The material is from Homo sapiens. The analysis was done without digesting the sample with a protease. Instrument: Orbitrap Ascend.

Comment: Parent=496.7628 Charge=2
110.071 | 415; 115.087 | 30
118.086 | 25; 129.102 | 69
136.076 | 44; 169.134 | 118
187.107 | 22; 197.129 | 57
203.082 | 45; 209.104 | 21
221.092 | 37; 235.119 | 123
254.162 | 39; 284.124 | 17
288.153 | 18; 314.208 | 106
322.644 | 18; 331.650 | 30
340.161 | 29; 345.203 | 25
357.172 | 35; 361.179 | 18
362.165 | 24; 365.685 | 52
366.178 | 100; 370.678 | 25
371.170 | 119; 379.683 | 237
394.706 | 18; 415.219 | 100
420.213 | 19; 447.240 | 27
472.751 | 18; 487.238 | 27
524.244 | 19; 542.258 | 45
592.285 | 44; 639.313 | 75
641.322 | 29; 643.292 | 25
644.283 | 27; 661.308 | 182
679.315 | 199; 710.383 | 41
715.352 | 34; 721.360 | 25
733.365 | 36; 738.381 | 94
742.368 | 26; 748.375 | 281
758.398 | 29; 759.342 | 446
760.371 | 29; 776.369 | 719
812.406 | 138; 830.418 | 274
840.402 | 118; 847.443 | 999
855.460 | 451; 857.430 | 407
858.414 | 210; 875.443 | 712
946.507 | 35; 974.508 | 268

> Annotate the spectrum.
  110.071 Imm-H
  118.086 y1
  169.134 int PV-CO
  197.129 int PV
  235.119 b2
  314.208 y3
  331.650 b6-NH3++
  340.161 b6++
  345.203 b3-H2O
  379.683 b7-H2O++
  542.258 int PKDNS
  592.285 b5
  639.313 int PKDNSP
  661.308 b6-H2O
  679.315 b6
  748.375 a7
  758.398 y7
  759.342 b7-NH3
  776.369 b7
  847.443 a8
  855.460 y8
  857.430 b8-H2O
  858.414 b8-NH3
  875.443 b8

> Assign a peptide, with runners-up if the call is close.
HPKDNSPVV [99%]

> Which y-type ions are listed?
y1, y3, y7 and y8.

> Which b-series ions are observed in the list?
b2, b5, b6, b7 and b8.

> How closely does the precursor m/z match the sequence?
Calculated m/z: 496.7616; error: +2.4 ppm.

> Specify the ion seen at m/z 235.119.
The signal at m/z 235.119 is annotated b2: the first 2 residues (HP), charge 1+.